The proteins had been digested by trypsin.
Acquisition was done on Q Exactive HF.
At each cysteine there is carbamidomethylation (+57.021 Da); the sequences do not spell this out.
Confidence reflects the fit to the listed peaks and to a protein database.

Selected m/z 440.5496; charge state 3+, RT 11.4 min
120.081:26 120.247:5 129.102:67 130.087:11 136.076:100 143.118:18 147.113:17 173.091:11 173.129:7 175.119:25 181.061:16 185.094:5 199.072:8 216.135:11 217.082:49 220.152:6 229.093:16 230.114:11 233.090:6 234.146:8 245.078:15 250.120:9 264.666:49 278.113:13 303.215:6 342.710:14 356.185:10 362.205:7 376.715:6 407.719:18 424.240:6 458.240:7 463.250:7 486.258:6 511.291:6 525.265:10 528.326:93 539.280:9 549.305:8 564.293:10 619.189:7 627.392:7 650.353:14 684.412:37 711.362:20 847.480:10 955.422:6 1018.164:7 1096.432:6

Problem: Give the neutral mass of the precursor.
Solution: Computed: 1318.627 Da. Method: (m/z − 1.00728) × 3.

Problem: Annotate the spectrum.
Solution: 136.076 = Y immonium; 528.326 = y4+; 264.666 = y4++; 217.082 = a2+; 684.412 = y6+; 175.119 = y1+; 229.093 = NN internal; 245.078 = b2+; 342.710 = y6++; 278.113 = NY internal; 847.480 = y7+; 250.120 = NY-CO internal; 627.392 = y5+; 619.189 = b5-NH3+; 303.215 = y2+; 511.291 = y4-NH3+; 424.240 = y7++

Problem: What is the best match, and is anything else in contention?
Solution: DENNYGVPQKR 99%

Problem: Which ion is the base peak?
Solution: The peak at m/z 136.076 is assigned to Y immonium, which represents the immonium ion of tyrosine.

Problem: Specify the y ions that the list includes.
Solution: y1, y2, y4, y5, y6 and y7.

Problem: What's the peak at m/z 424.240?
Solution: That peak, m/z 424.240, is y7++: the last 7 residues (YGVPQKR), charge 2+.

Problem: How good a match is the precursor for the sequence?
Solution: Referenced to the computed m/z of 440.5495, the error is +0.3 ppm.